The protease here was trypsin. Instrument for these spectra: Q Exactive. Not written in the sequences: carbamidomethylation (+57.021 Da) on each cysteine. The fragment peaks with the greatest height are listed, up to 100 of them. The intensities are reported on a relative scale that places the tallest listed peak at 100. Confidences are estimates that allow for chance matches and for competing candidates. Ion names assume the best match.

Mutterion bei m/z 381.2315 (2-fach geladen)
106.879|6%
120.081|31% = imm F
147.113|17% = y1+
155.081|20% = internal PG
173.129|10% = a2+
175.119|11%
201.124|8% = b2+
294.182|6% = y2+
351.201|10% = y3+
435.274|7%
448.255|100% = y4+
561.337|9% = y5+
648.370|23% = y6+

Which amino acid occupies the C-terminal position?
K (lysine).

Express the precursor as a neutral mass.
The m/z less the proton mass (1.00728), all multiplied by 2, is 760.448 Da.

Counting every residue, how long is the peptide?
The peptide is 7 residues long.

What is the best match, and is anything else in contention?
ISLPGFK
Chance of being right: 99%